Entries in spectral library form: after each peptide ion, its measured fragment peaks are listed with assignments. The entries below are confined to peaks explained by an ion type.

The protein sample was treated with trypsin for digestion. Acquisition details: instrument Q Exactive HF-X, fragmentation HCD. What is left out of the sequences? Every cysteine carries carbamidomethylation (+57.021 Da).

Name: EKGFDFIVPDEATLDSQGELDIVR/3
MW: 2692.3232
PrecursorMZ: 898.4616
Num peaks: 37
120.083 12 imm(F)
175.122 25 y1
187.147 11 int TL-28
213.090 21 int PD
215.142 9 int TL
216.100 7 int SQ
240.138 9 b2-18
274.191 16 y2
342.134 30 int PDE
387.276 22 y3
413.172 33 int PDEA
502.305 21 y4
514.219 13 int PDEAT
559.255 9 b5-18
577.269 9 b5
615.391 27 y5
627.310 11 int PDEATL
716.355 7 b13-18^2+
724.333 15 b6
744.440 20 y6
801.458 100 y7
819.415 14 b7-18
837.426 27 b7
870.438 13 y16-18^2+
879.443 27 y16^2+
912.491 10 y8-17
918.484 30 b8-18
929.517 30 y8
936.494 70 b8
1016.551 56 y9
1113.568 9 y10-18
1131.579 89 y10
1244.666 27 y11
1345.720 16 y12
1348.653 9 b12
1431.690 7 b13-18
1449.709 7 b13
Confidence in the match: 0.99

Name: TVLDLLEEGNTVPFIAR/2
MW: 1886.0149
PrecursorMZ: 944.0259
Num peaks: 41
173.131 28 a2
175.122 10 y1
201.126 43 b2
227.179 4 int LL
229.121 12 int LD
246.160 21 y2
296.202 6 b3-18
314.212 8 b3
328.191 5 int VLD
342.207 17 int LDL
359.244 7 y3
411.229 16 b4-18
429.241 30 b4
455.293 3 int LDLL
471.253 5 int DLLE
506.314 4 y4
524.315 26 b5-18
542.326 19 b5
586.344 5 y5-17
603.370 100 y5
637.402 9 b6-18
655.414 7 b6
702.441 14 y6
766.446 5 b7-18
784.454 5 b7
803.488 19 y7
913.503 3 b8
917.529 8 y8
974.556 31 y9
1086.577 5 y10-17
1103.599 23 y10
1104.593 30 y10 iso1
1214.630 4 y11-18
1215.626 9 y11-17
1232.643 32 y11
1233.638 41 y11 iso1
1345.732 18 y12
1458.823 4 y13
1459.817 5 y13 iso1
1573.847 4 y14
1574.841 6 y14 iso1
Confidence in the match: 0.99

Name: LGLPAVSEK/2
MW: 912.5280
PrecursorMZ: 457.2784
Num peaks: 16
129.104 28 y1-18
130.088 21 y1-17
147.115 32 y1
171.115 21 b2
268.169 10 int GLP
284.200 5 b3
315.681 43 y6^2+
363.192 22 y3
462.261 12 y4
484.245 7 int PAVSE
533.301 12 y5
613.322 8 y6-17
630.355 100 y6
726.408 5 y7-17
743.434 5 y7
800.466 21 y8
Confidence in the match: 0.99

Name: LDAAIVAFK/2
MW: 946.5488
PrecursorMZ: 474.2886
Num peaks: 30
115.089 4 int AA-28
120.083 22 imm(F)
129.104 15 y1-18
130.088 12 y1-17
143.084 5 int AA
147.115 28 y1
157.136 14 int AI-28
185.131 5 int AI
185.167 3 int IV-28
187.073 4 int DA
201.126 74 a2
213.163 6 int IV
229.121 100 b2
256.169 16 int AAI
258.112 18 int DAA
276.175 6 y2-18
284.201 16 int AIV
294.185 36 y2
300.160 29 b3
343.201 6 a4
353.185 6 b4-18
355.239 20 int AAIV
365.223 51 y3
371.198 25 b4
464.293 43 y4
577.378 36 y5
648.417 34 y6
719.455 85 y7
816.469 4 y8-18
834.483 71 y8
Confidence in the match: 0.99